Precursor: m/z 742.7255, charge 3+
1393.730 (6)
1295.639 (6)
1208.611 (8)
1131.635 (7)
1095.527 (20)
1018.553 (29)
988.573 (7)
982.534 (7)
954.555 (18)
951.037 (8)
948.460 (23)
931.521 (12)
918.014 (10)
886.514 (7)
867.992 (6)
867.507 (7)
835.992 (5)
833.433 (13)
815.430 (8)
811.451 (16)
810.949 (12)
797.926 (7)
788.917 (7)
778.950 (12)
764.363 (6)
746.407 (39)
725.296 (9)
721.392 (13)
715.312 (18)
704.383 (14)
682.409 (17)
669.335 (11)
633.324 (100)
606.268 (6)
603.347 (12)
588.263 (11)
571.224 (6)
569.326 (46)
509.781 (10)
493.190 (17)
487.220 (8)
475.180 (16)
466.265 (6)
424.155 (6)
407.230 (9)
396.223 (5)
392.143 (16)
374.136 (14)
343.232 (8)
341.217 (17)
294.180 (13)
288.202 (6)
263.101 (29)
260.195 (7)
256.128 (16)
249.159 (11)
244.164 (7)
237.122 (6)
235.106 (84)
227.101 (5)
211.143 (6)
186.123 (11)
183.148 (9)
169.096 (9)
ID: DFETLKVDFLSK[Carbamidomethyl]LPEM[Oxidation]LK
Match probability: 90%
Mods: carbamidomethylation on K12 and oxidation on M16 | Chemical formula: C102H164N22O31S | Monoisotopic mass: 2225.1654 Da | Error: -4.8 ppm | Matched intensity: 76% | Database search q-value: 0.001 | Organism: Schistosoma japonicum | Neutral mass: 2225.155 Da
Annotation:
y2: 260.195
y3: 407.230
y5: 633.324
y6: 746.407
y7: 931.521
y7²⁺: 466.265
y8: 1018.553
y8²⁺: 509.781
y9: 1131.635
y11: 1393.730
y13²⁺: 810.949
y15²⁺: 918.014
y16²⁺: 982.534
y17³⁺: 704.383
b2: 263.101
b3: 392.143
b4: 493.190
b5: 606.268
b7: 833.433
b8: 948.460
b9: 1095.527
b10: 1208.611
b11: 1295.639
y3-CH4SO: 343.232
y5-CH4SO: 569.326
y6-CH4SO: 682.409
y8-CH4SO: 954.555
y13-CH4SO²⁺: 778.950
b3-H2O: 374.136
b4-H2O: 475.180
b5-H2O: 588.263
b7-H2O: 815.430
b13-NH3²⁺: 788.917
a2: 235.106
parent-CH4SO³⁺: 721.392
int LP-CO: 183.148
int LP: 211.143
int PE: 227.101
int LPEM[Oxidation]: 487.220
y13²⁺ iso1: 811.451

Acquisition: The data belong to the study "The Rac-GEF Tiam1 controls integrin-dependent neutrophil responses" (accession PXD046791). The sample material stems from Mus musculus. Conditions of this sample: material: neutrophils; treatment: fMLP; bait GST-Rac1-G15A; extract: GST-Rac1-G15A pull-down, high-pH reversed-phase fractions. Protein digestion was performed with trypsin. MS instrument: Orbitrap Fusion Lumos | fragmentation: HCD.